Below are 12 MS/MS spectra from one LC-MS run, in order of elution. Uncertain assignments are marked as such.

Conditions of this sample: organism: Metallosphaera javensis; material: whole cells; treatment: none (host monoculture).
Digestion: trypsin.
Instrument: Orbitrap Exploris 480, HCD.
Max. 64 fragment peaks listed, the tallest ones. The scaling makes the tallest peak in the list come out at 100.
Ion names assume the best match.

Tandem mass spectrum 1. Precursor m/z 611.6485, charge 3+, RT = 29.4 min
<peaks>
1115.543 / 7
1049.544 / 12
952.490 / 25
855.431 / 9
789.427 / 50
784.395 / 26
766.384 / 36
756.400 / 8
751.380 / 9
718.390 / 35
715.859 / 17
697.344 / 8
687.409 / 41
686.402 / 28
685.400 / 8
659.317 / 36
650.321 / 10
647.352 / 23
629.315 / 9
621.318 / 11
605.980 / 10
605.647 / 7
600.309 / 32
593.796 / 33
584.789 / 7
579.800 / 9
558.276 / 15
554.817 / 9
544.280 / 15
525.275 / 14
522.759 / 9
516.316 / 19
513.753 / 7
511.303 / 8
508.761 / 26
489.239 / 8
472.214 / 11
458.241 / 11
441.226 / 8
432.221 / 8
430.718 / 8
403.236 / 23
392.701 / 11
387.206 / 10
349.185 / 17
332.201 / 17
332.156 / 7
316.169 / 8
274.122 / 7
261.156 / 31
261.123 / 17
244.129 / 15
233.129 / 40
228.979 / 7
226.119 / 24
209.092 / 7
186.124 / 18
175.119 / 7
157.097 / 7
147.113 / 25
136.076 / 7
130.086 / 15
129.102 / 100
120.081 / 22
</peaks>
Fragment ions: {"129.102": "y1-H2O", "130.086": "y1-NH3", "136.076": "imm(Y)", "147.113": "y1", "233.129": "int(PY-CO)", "244.129": "y2-NH3", "261.123": "int(PY)", "261.156": "y2", "274.122": "int(AAM)", "316.169": "int(AML)", "349.185": "b6^2+", "387.206": "int(AAML)", "392.701": "b7^2+", "432.221": "b8-H2O^2+", "441.226": "b8^2+", "472.214": "b4", "513.753": "b9-H2O^2+", "516.316": "y5", "522.759": "b9^2+", "525.275": "y10^2+", "558.276": "b10^2+", "584.789": "b11-H2O^2+", "593.796": "b11^2+", "600.309": "b5", "605.647": "p-H2O^3+", "605.980": "p-NH3^3+", "647.352": "y6", "659.317": "b12^2+", "715.859": "b13^2+", "718.390": "y7", "751.380": "b14^2+", "756.400": "a7", "766.384": "b7-H2O", "784.395": "b7", "789.427": "y8", "952.490": "y9", "1049.544": "y10", "1115.543": "b10"}
Call: ADREKPSPYAAMLAANK - 0.99
Mass error: -0.8 ppm; Bonds covered: 13 of 16

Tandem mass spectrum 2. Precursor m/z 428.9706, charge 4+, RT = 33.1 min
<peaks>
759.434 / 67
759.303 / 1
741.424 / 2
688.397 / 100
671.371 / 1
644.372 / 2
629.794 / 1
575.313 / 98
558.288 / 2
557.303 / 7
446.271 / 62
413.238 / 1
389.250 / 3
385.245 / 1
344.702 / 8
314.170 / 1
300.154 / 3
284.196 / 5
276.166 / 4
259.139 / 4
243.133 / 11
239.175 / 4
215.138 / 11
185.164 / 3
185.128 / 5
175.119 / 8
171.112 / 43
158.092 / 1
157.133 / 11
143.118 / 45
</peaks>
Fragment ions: {"158.092": "y1-NH3", "175.119": "y1", "185.164": "a2", "629.794": "y11^2+"}
Call: VLLESLDEHEMGGKR - 0.60; or another sequence or form - 0.40

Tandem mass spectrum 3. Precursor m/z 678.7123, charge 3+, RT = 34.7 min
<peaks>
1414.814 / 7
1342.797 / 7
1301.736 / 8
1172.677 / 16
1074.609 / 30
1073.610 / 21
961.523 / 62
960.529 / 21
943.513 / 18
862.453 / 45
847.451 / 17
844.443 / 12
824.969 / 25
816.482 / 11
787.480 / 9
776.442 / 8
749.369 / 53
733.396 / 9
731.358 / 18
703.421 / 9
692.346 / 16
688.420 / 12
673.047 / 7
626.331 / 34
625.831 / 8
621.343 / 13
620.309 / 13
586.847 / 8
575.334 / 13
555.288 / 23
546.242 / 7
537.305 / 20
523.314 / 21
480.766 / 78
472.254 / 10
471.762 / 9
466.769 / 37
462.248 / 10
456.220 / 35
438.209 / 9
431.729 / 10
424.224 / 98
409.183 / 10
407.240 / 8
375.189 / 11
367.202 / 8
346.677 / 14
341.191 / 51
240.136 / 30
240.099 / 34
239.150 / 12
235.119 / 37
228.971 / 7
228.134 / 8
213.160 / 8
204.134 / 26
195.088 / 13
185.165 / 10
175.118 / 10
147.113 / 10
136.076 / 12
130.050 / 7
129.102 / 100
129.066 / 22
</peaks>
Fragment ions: {"129.102": "y1-H2O", "130.050": "b1", "147.113": "y1", "185.165": "int(IV-CO)", "195.088": "int(GH)", "204.134": "y2", "213.160": "int(IV)", "228.134": "int(LN)", "235.119": "int(PH)", "240.099": "b2-H2O", "341.191": "y3", "346.677": "y6^2+", "367.202": "b6^2+", "375.189": "y7^2+", "407.240": "int(VIGH)", "409.183": "int(GHVD)", "424.224": "b7^2+", "431.729": "y8^2+", "438.209": "y4-H2O", "456.220": "y4", "462.248": "int(PHLN)", "471.762": "b8-H2O^2+", "472.254": "b8-NH3^2+", "480.766": "b8^2+", "537.305": "b9^2+", "555.288": "y5", "575.334": "int(PHLNL)", "586.847": "b10^2+", "620.309": "b5", "692.346": "y6", "731.358": "y7-H2O", "733.396": "b6", "749.369": "y7", "776.442": "y14^2+", "824.969": "y15^2+", "844.443": "y8-H2O", "847.451": "b7", "862.453": "y8", "960.529": "b8", "961.523": "y9", "1073.610": "b9", "1074.609": "y10", "1172.677": "b10", "1301.736": "y12", "1342.797": "b12", "1414.814": "y13"}
Call: [Acetyl]-SQKPHLNLIVIGHVDHGK - 0.99
Mass error: -1.0 ppm; Bonds covered: 16 of 17

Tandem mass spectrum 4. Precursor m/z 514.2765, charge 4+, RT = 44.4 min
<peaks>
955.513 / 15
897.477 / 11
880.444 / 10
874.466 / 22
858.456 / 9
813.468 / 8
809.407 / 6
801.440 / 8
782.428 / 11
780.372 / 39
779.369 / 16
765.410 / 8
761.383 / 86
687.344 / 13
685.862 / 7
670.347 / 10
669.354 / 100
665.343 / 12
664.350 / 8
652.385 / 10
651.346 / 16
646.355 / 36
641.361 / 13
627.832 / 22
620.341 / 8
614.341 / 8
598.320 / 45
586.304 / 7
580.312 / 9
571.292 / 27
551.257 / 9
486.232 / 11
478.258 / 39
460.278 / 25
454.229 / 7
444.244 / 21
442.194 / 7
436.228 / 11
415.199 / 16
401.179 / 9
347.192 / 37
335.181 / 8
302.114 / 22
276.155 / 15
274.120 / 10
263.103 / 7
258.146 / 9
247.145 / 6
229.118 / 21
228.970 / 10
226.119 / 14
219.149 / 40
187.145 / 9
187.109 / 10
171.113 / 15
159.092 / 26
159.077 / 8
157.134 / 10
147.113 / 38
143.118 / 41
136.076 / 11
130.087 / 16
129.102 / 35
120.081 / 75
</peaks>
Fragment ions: {"120.081": "imm(F)", "129.102": "y1-H2O", "130.087": "y1-NH3", "136.076": "imm(Y)", "147.113": "y1", "226.119": "int(APG)", "478.258": "y8^2+", "571.292": "y10^2+", "586.304": "b4", "627.832": "y11^2+", "687.344": "b5", "765.410": "b13-NH3^2+", "782.428": "b6-H2O", "801.440": "y6", "858.456": "y7", "955.513": "y8"}
Call: KYFFTIIDAPGHRDFVK - 0.99
Mass error: -0.8 ppm; Bonds covered: 8 of 16

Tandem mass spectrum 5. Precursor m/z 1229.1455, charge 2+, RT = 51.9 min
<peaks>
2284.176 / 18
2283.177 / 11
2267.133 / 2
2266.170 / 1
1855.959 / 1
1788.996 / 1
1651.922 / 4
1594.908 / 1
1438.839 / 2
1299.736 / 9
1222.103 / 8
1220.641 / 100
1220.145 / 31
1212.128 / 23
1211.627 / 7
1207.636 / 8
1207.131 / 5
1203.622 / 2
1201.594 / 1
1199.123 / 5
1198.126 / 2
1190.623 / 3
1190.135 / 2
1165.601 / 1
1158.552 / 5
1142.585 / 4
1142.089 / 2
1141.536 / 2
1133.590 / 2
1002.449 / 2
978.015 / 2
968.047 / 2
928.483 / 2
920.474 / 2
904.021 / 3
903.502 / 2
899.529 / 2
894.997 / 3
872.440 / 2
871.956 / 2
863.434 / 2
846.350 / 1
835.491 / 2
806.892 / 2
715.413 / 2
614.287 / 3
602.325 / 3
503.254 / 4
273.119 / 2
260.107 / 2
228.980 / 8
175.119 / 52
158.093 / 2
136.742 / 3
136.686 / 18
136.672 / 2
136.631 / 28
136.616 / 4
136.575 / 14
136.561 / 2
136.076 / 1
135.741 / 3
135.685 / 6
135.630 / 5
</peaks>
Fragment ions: {"136.076": "imm(Y)", "158.093": "y1-NH3", "175.119": "y1", "260.107": "b2", "273.119": "y2-NH3", "503.254": "y5", "602.325": "y6", "715.413": "y7", "806.892": "b15-NH3^2+", "846.350": "b7", "863.434": "b16-NH3^2+", "871.956": "b16^2+", "894.997": "y18-NH3^2+", "899.529": "y9", "903.502": "y18^2+", "928.483": "b17^2+", "978.015": "b18^2+", "1002.449": "b9", "1133.590": "b22-NH3^2+", "1141.536": "b10-NH3", "1142.089": "b22^2+", "1142.585": "b22^2+ isotope", "1158.552": "b10", "1220.145": "p-H2O^2+", "1220.641": "p-NH3^2+", "1299.736": "y13", "1438.839": "y14-NH3", "1594.908": "y16-NH3", "1651.922": "y17-NH3", "1788.996": "y18-NH3", "1855.959": "b17", "2266.170": "b22-NH3", "2283.177": "b22", "2284.176": "b22 isotope"}
Call: QMYTQHGGVRPFGVALIVGGVDR - 0.90
Mass error: +0.7 ppm; Bonds covered: 10 of 22

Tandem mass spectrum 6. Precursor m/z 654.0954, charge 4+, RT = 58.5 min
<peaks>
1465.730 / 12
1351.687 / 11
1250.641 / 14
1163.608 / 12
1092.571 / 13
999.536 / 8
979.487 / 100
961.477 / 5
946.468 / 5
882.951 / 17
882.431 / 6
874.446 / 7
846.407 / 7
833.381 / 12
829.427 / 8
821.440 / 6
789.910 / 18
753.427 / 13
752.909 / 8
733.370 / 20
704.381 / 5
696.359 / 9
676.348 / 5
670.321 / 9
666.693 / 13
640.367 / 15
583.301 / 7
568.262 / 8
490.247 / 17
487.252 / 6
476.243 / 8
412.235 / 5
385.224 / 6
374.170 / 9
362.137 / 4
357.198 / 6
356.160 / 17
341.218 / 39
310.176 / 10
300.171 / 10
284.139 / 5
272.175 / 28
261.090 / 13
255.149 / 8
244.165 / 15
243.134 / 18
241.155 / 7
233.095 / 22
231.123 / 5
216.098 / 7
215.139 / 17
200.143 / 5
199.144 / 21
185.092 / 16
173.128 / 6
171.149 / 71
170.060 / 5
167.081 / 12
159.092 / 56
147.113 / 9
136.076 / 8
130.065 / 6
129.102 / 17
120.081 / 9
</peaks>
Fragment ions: {"120.081": "imm(F)", "129.102": "y1-H2O", "147.113": "y1", "233.095": "a2", "244.165": "y2", "261.090": "b2", "341.218": "y3", "356.160": "b3-H2O", "357.198": "int(PMK)", "374.170": "b3", "487.252": "int(PELF)", "640.367": "y6", "666.693": "y17^3+", "704.381": "y12^2+", "752.909": "y13^2+", "821.440": "y14^2+", "999.536": "y17^2+"}
Call: EMIELPMKHPELFQHLGIEPPK - 0.90
Mass error: +1.1 ppm; Bonds covered: 10 of 21

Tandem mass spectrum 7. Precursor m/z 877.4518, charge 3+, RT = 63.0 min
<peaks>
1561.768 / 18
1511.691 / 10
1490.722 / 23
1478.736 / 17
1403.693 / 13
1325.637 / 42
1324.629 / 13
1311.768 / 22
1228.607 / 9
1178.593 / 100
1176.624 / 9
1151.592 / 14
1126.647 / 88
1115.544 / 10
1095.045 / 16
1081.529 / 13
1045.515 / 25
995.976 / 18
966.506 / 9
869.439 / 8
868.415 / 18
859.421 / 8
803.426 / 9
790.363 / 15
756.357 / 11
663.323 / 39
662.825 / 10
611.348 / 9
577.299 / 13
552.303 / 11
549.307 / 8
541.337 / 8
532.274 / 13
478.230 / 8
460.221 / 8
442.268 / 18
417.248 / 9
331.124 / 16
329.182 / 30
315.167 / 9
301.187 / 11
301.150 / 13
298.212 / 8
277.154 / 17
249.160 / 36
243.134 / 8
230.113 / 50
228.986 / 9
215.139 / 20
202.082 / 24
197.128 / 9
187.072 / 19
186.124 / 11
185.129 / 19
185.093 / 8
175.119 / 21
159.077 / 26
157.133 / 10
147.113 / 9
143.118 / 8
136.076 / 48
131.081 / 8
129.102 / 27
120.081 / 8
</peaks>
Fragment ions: {"131.081": "a2", "159.077": "b2", "175.119": "y1", "230.113": "b3", "301.187": "a4", "329.182": "b4", "417.248": "y3", "532.274": "y4", "859.421": "y7-NH3", "1151.592": "y21^2+", "1403.693": "y12"}
Call: SAAVVVVSDNLATGGNWISKEDLER - 0.90
Mass error: -0.5 ppm; Bonds covered: 7 of 24

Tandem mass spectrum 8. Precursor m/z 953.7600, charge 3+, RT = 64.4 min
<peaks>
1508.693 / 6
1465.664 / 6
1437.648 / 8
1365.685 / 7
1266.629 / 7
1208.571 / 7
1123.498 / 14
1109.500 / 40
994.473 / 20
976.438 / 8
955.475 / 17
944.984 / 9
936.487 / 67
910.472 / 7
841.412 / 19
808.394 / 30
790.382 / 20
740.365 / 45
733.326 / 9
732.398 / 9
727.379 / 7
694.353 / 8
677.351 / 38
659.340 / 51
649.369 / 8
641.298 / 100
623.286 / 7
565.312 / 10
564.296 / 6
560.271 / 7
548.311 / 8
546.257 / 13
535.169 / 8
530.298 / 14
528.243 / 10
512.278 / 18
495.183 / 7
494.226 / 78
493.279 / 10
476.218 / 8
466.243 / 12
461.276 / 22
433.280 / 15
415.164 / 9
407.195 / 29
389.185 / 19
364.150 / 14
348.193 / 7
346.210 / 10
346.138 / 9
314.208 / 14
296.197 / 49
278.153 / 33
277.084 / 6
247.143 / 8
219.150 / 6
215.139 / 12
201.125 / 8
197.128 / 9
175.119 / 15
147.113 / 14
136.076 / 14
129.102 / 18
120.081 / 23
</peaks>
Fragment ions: {"120.081": "imm(F)", "136.076": "imm(Y)", "175.119": "y1", "277.084": "b2", "415.164": "int(PMAD)", "466.243": "y3", "535.169": "b4", "546.257": "y8-H2O^2+", "565.312": "y4", "694.353": "y5", "790.382": "y6-H2O", "808.394": "y6", "976.438": "b8", "994.473": "y7", "1109.500": "y8", "1123.498": "b9", "1208.571": "y9", "1437.648": "y11", "1508.693": "y12"}
Call: M[Oxidation]EEELKEAFPMADNVDWNEVYQR - 0.99
Mass error: +1.9 ppm; Bonds covered: 14 of 22

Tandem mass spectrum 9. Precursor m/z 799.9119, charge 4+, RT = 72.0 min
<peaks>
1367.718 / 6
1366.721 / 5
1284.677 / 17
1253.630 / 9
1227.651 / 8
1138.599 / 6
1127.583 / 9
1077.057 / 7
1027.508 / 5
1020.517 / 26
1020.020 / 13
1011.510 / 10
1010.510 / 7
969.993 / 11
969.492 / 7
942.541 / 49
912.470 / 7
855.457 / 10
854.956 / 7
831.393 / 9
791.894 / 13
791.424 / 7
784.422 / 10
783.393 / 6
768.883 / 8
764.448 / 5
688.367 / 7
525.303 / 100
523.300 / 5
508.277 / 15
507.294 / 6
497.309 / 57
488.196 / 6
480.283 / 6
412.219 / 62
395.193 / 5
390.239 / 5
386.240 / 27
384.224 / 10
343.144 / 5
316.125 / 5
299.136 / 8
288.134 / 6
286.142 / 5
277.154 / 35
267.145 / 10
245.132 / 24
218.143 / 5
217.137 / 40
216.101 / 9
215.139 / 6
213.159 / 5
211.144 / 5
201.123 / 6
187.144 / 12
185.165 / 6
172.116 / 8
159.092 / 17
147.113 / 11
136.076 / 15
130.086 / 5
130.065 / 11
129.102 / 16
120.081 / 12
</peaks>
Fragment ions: {"129.102": "y1-H2O", "130.086": "y1-NH3", "147.113": "y1", "201.123": "y2-NH3", "217.137": "a2", "218.143": "a2 isotope", "245.132": "b2", "286.142": "int(LGD)", "386.240": "y4", "523.300": "y5", "764.448": "y7", "831.393": "b8", "854.956": "y16^2+", "855.457": "y16^2+ isotope", "912.470": "y17^2+", "969.492": "y18^2+", "969.993": "y18^2+ isotope", "1010.510": "y9", "1011.510": "y19-NH3^2+", "1020.020": "y19^2+", "1020.517": "y19^2+ isotope", "1027.508": "b10-H2O", "1138.599": "y10", "1253.630": "y11", "1366.721": "y12", "1367.718": "y12 isotope"}
Call: MLVDSLGDITITNDGATLLDKMDLQHPAAK - 0.90
Mass error: +0.9 ppm; Bonds covered: 14 of 29

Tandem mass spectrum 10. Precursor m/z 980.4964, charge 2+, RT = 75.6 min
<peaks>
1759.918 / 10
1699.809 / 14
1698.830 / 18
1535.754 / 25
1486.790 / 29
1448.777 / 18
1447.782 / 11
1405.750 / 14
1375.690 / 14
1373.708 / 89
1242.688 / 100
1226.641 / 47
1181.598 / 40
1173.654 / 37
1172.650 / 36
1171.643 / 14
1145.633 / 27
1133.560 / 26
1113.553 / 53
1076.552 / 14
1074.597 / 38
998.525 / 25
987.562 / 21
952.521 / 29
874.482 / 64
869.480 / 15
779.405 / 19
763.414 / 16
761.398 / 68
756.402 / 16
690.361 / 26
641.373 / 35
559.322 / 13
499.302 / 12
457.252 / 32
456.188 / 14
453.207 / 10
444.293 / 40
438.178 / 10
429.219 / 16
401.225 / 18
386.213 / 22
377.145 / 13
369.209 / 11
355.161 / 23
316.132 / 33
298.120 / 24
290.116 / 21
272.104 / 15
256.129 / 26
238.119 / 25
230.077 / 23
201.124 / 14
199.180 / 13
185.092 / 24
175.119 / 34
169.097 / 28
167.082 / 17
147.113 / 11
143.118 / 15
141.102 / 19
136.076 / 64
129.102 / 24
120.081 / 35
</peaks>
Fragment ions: {"120.081": "imm(F)", "175.119": "y1", "238.119": "b3-H2O", "256.129": "b3", "298.120": "int(PSM-H2O)", "316.132": "int(PSM)", "386.213": "y3", "429.219": "int(PSMI)", "456.188": "b5-H2O", "457.252": "y4", "641.373": "y6", "756.402": "y7", "869.480": "y8", "998.525": "y9", "1113.553": "y10", "1226.641": "y11", "1373.708": "y12", "1486.790": "y13"}
Call: SAPSMIFIDEIDAIAPNR - 0.98
Mass error: +0.6 ppm; Bonds covered: 12 of 17

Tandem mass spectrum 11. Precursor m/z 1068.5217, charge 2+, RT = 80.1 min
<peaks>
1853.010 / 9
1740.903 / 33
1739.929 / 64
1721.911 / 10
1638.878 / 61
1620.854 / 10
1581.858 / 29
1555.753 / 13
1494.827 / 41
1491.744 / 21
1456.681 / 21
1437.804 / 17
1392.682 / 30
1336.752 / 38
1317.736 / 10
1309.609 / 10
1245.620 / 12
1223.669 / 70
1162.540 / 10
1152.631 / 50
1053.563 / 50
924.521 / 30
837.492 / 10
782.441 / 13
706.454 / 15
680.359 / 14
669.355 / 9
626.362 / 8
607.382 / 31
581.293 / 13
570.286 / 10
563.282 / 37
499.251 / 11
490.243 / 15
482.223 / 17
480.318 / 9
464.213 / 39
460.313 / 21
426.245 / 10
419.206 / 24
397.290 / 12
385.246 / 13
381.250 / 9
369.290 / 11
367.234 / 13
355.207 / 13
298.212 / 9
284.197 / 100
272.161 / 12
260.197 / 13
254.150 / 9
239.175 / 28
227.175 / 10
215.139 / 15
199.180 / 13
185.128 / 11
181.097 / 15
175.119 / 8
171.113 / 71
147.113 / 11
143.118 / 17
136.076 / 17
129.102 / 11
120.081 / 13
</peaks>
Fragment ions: {"120.081": "imm(F)", "175.119": "y1", "355.207": "y3-CH4SO", "419.206": "y3", "426.245": "y4-CH4SO", "464.213": "b5-H2O", "482.223": "b5", "490.243": "y4", "563.282": "b6-H2O", "581.293": "b6", "626.362": "y6-CH4SO", "680.359": "b7", "1162.540": "y10", "1309.609": "y11", "1392.682": "y12-CH4SO", "1456.681": "y12", "1491.744": "y13-CH4SO", "1555.753": "y13"}
Call: [Gln->pyro-Glu]-QTAPTVVFFDEIDSIAPM[Oxidation]R - 0.90
Mass error: +2.0 ppm; Bonds covered: 8 of 18

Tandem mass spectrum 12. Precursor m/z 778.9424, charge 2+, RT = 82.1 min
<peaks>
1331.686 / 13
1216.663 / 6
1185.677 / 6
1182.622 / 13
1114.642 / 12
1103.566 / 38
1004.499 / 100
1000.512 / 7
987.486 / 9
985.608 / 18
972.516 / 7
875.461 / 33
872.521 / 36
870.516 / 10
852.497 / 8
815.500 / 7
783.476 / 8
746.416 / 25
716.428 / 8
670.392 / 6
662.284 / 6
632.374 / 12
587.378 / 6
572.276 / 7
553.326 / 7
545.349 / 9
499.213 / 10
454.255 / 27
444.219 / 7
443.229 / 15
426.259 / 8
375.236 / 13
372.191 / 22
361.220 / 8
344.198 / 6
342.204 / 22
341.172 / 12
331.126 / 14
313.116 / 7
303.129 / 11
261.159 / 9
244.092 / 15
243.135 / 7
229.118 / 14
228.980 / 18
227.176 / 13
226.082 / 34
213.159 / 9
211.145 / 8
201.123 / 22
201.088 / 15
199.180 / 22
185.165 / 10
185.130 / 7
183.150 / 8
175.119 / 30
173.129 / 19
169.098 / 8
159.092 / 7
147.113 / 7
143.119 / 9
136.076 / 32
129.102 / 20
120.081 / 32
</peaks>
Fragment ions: {"120.081": "imm(F)", "175.119": "y1", "342.204": "int(VEL)", "344.198": "a3", "361.220": "y3", "372.191": "b3", "443.229": "b4", "572.276": "b5", "587.378": "y5", "716.428": "y6", "815.500": "y7", "872.521": "y8", "985.608": "y9", "1114.642": "y10", "1185.677": "y11"}
Call: [Gln->pyro-Glu]-QFLAELGVELISVR - 0.90
Mass error: +5.9 ppm; Bonds covered: 9 of 13